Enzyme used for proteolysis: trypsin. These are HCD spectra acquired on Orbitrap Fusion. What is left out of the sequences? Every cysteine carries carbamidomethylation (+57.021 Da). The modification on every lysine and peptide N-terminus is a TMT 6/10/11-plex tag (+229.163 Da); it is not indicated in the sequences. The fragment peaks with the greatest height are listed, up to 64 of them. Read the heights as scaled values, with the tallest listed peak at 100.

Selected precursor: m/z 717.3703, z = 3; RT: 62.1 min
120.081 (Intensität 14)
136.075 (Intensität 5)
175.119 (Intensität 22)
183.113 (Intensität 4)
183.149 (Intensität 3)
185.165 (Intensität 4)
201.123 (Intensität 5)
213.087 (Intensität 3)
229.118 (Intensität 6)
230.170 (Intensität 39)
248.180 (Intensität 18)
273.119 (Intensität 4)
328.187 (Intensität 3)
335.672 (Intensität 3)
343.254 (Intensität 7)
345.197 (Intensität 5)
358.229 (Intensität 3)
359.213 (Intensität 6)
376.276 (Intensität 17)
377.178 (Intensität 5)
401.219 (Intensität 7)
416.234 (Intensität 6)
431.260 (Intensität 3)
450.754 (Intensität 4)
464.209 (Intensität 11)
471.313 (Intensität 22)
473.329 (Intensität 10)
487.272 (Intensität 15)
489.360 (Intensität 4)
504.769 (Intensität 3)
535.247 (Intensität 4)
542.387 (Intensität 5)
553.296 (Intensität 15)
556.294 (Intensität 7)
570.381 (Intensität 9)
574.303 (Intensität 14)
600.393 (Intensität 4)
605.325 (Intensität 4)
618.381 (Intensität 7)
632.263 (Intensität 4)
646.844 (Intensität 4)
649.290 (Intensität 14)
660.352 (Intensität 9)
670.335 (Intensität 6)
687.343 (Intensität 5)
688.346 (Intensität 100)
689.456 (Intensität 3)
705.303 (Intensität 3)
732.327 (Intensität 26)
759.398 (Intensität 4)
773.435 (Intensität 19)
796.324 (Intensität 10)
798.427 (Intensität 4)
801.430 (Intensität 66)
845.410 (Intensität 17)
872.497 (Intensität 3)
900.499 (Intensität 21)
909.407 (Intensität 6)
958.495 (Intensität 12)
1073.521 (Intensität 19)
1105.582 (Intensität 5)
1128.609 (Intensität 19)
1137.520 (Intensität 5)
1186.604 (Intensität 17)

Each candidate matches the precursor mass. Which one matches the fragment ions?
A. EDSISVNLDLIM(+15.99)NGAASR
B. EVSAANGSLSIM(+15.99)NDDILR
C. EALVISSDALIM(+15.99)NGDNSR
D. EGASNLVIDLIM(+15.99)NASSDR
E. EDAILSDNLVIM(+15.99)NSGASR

D; EGASNLVIDLIM(+15.99)NASSDR. The b and y ion matches total 2 for A, 3 for B, 2 for C, 16 for D and 2 for E.

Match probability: 99%
Peak assignments: 175.119 y1, 201.123 int(ID-CO), 229.118 int(ID), 230.170 tag ion, 273.119 y2-NH3, 328.187 int(VID), 359.213 b1, 377.178 y3, 416.234 b2, 464.209 y4, 487.272 b3, 535.247 y5, 556.294 b4-H2O, 574.303 b4, 632.263 y6-NH3, 649.290 y6, 660.352 a5, 670.335 b5-H2O, 688.346 b5, 732.327 y7-CH4SO, 773.435 a6, 796.324 y7, 801.430 b6, 845.410 y8-CH4SO, 900.499 b7, 909.407 y8, 958.495 y9-CH4SO, 1073.521 y10-CH4SO, 1128.609 b9, 1137.520 y10, 1186.604 y11-CH4SO